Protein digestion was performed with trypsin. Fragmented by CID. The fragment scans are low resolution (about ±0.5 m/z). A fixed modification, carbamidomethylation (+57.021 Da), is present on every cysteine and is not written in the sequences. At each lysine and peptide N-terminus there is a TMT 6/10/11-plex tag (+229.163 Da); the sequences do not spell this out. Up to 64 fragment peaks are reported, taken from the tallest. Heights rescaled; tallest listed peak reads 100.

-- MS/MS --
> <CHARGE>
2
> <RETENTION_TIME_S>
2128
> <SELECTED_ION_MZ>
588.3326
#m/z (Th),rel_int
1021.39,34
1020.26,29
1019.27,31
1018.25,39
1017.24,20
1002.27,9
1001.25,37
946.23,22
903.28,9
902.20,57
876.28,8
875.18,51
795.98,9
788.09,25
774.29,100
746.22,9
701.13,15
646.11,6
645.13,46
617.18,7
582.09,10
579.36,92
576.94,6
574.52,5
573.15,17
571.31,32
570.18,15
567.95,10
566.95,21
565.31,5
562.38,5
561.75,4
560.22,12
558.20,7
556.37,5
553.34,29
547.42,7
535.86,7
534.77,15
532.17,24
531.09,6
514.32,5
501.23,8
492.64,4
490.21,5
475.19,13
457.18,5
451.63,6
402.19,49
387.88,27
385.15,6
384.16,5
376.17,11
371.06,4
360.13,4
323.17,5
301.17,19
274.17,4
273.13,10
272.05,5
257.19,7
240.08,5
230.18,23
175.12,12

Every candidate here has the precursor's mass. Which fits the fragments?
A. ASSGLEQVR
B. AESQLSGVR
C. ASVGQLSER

It is A, ASSGLEQVR.

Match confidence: firm
Peak annotations:
| m/z | ion |
|---|---|
| 175.12 | y1 +R |
| 402.19 | y3 +QV |
| 531.09 | y4 +E |
| 701.13 | y6 +GL |
| 788.09 | y7 +S |
| 875.18 | y8 +S |
| 301.17 | b1 +A |
| 387.88 | b2 +S |
| 475.19 | b3 +S |
| 532.17 | b4 +G |
| 645.13 | b5 +L |
| 774.29 | b6 +E |
| 902.20 | b7 +Q |
| 1001.25 | b8 +V |
| 457.18 | b3-18 |
| 273.13 | a1 |
| 360.13 | a2 |
| 617.18 | a5 |
| 746.22 | a6 |
| 579.36 | p-18^2 |
| 646.11 | b5+i |
| 876.28 | y8+i |
| 903.28 | b7+i |
| 1002.27 | b8+i |